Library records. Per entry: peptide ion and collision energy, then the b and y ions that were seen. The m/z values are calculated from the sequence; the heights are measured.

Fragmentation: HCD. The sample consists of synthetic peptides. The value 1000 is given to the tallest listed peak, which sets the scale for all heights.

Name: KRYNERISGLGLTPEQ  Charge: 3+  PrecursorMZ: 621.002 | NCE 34
pic 147.076 intensité 1000 = y1,
pic 276.119 intensité 115 = y2,
pic 285.203 intensité 47 = b2,
pic 373.172 intensité 905 = y3,
pic 424.230 intensité 48 = b6 2+,
pic 474.219 intensité 75 = y4,
pic 480.772 intensité 6 = b7 2+,
pic 524.288 intensité 17 = b8 2+,
pic 552.799 intensité 40 = b9 2+,
pic 562.310 intensité 13 = b4,
pic 609.341 intensité 74 = b10 2+,
pic 637.852 intensité 499 = b11 2+,
pic 691.352 intensité 49 = b5,
pic 694.394 intensité 466 = b12 2+,
pic 744.918 intensité 811 = b13 2+,
pic 793.444 intensité 31 = b14 2+,
pic 857.965 intensité 605 = b15 2+

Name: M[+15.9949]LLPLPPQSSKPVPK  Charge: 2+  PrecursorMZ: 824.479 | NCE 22
pic 244.166 intensité 117 = y2,
pic 261.127 intensité 383 = b2,
pic 374.211 intensité 875 = b3,
pic 440.287 intensité 44 = y4,
pic 471.264 intensité 42 = b4,
pic 532.809 intensité 170 = y10 2+,
pic 584.348 intensité 242 = b5,
pic 637.877 intensité 407 = y12 2+,
pic 694.419 intensité 223 = y13 2+,
pic 1064.610 intensité 655 = y10,
pic 1274.747 intensité 1000 = y12,
pic 1404.792 intensité 74 = b13

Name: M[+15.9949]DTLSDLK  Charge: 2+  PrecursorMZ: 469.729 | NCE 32
pic 147.113 intensité 449 = y1,
pic 260.197 intensité 1000 = y2,
pic 263.070 intensité 381 = b2,
pic 364.117 intensité 127 = b3,
pic 375.224 intensité 110 = y3,
pic 462.256 intensité 466 = y4,
pic 477.201 intensité 21 = b4,
pic 575.340 intensité 322 = y5,
pic 676.388 intensité 293 = y6,
pic 679.260 intensité 20 = b6,
pic 791.415 intensité 202 = y7

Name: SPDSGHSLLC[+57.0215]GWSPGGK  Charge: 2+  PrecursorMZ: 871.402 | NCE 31
pic 185.092 intensité 216 = b2,
pic 300.119 intensité 1000 = b3,
pic 387.151 intensité 317 = b4,
pic 444.173 intensité 797 = b5,
pic 631.320 intensité 28 = y6,
pic 649.819 intensité 70 = y12 2+,
pic 1298.631 intensité 137 = y12,
pic 1355.652 intensité 172 = y13,
pic 1442.685 intensité 104 = y14,
pic 1557.711 intensité 78 = y15

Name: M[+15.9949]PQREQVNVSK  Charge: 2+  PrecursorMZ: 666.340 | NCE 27
pic 147.113 intensité 287 = y1,
pic 234.145 intensité 1000 = y2,
pic 333.213 intensité 226 = y3,
pic 443.216 intensité 150 = b7 2+,
pic 447.256 intensité 287 = y4,
pic 500.237 intensité 892 = b8 2+,
pic 544.296 intensité 79 = y9 2+,
pic 546.325 intensité 103 = y5,
pic 549.772 intensité 525 = b9 2+,
pic 592.823 intensité 84 = y10 2+,
pic 593.288 intensité 310 = b10 2+,
pic 674.383 intensité 69 = y6,
pic 786.356 intensité 139 = b6,
pic 885.425 intensité 350 = b7,
pic 959.527 intensité 57 = y8,
pic 999.468 intensité 371 = b8,
pic 1098.536 intensité 646 = b9,
pic 1185.568 intensité 299 = b10

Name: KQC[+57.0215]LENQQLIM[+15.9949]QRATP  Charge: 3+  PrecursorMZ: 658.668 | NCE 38
pic 116.071 intensité 1000 = y1,
pic 217.118 intensité 133 = y2,
pic 257.161 intensité 142 = b2,
pic 330.163 intensité 46 = b5 2+,
pic 387.184 intensité 85 = b6 2+,
pic 417.191 intensité 178 = b3,
pic 444.257 intensité 81 = y4,
pic 451.213 intensité 77 = b7 2+,
pic 515.243 intensité 42 = b8 2+,
pic 530.276 intensité 219 = b4,
pic 572.315 intensité 188 = y5,
pic 628.327 intensité 76 = b10 2+,
pic 659.318 intensité 516 = b5,
pic 719.350 intensité 281 = y6,
pic 773.361 intensité 151 = b6,
pic 832.435 intensité 235 = y7,
pic 901.420 intensité 104 = b7,
pic 945.519 intensité 112 = y8,
pic 1029.478 intensité 67 = b8,
pic 1073.577 intensité 30 = y9,
pic 1142.562 intensité 36 = b9

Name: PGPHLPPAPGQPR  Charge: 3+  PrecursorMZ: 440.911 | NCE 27
pic 175.119 intensité 57 = y1,
pic 251.642 intensité 70 = b5 2+,
pic 272.172 intensité 54 = y2,
pic 277.656 intensité 685 = y5 2+,
pic 300.169 intensité 633 = b6 2+,
pic 348.695 intensité 204 = b7 2+,
pic 361.701 intensité 43 = y7 2+,
pic 384.214 intensité 159 = b8 2+,
pic 389.193 intensité 101 = b4,
pic 410.227 intensité 303 = y8 2+,
pic 457.252 intensité 178 = y4,
pic 502.277 intensité 364 = b5,
pic 554.305 intensité 1000 = y5,
pic 599.330 intensité 94 = b6,
pic 625.342 intensité 103 = y6,
pic 722.394 intensité 193 = y7,
pic 767.420 intensité 199 = b8

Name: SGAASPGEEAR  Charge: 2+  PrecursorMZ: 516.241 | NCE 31
pic 145.061 intensité 141 = b2,
pic 175.119 intensité 131 = y1,
pic 216.098 intensité 330 = b3,
pic 287.135 intensité 88 = b4,
pic 329.661 intensité 205 = y6 2+,
pic 373.177 intensité 82 = y7 2+,
pic 374.167 intensité 62 = b5,
pic 561.263 intensité 110 = y5,
pic 658.315 intensité 1000 = y6,
pic 745.348 intensité 379 = y7,
pic 816.385 intensité 225 = y8

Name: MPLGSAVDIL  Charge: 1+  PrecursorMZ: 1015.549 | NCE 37
pic 229.101 intensité 279 = b2,
pic 245.186 intensité 51 = y2,
pic 342.185 intensité 1000 = b3,
pic 399.206 intensité 411 = b4,
pic 486.238 intensité 212 = b5,
pic 557.275 intensité 234 = b6,
pic 656.344 intensité 76 = b7,
pic 771.371 intensité 231 = b8

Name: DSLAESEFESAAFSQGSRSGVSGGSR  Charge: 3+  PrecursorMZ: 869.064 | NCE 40
pic 175.119 intensité 1000 = y1,
pic 203.066 intensité 361 = b2,
pic 316.150 intensité 274 = b3,
pic 387.187 intensité 237 = b4,
pic 463.226 intensité 112 = y5,
pic 567.784 intensité 154 = y12 2+,
pic 706.348 intensité 223 = y8,
pic 720.353 intensité 185 = y15 2+,
pic 755.871 intensité 367 = y16 2+,
pic 799.388 intensité 502 = y17 2+,
pic 863.909 intensité 398 = y18 2+,
pic 937.443 intensité 386 = y19 2+,
pic 1001.964 intensité 572 = y20 2+,
pic 1045.480 intensité 417 = y21 2+,
pic 1110.002 intensité 237 = y22 2+

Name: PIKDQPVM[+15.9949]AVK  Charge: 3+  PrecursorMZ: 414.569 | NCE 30
pic 147.113 intensité 1000 = y1,
pic 211.144 intensité 118 = b2,
pic 227.637 intensité 106 = b4 2+,
pic 246.181 intensité 149 = y2,
pic 317.218 intensité 138 = y3,
pic 330.691 intensité 337 = y6 2+,
pic 340.192 intensité 230 = b6 2+,
pic 454.266 intensité 160 = b4,
pic 463.244 intensité 163 = b8 2+,
pic 464.254 intensité 420 = y4,
pic 516.281 intensité 238 = y9 2+,
pic 563.322 intensité 181 = y5,
pic 572.823 intensité 140 = y10 2+,
pic 582.325 intensité 225 = b5,
pic 660.375 intensité 506 = y6,
pic 903.460 intensité 154 = y8

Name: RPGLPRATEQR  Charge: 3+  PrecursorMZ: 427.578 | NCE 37
pic 175.119 intensité 439 = y1,
pic 254.161 intensité 72 = b2,
pic 261.163 intensité 9 = b5 2+,
pic 303.178 intensité 735 = y2,
pic 311.183 intensité 293 = b3,
pic 339.214 intensité 150 = b6 2+,
pic 374.732 intensité 19 = b7 2+,
pic 380.707 intensité 6 = y6 2+,
pic 424.267 intensité 496 = b4,
pic 425.256 intensité 178 = b8 2+,
pic 429.233 intensité 105 = y7 2+,
pic 432.220 intensité 138 = y3,
pic 485.775 intensité 38 = y8 2+,
pic 489.778 intensité 315 = b9 2+,
pic 514.286 intensité 236 = y9 2+,
pic 521.319 intensité 94 = b5,
pic 533.268 intensité 231 = y4,
pic 553.807 intensité 119 = b10 2+,
pic 562.812 intensité 1000 = y10 2+,
pic 604.305 intensité 378 = y5,
pic 849.505 intensité 6 = b8,
pic 857.459 intensité 11 = y7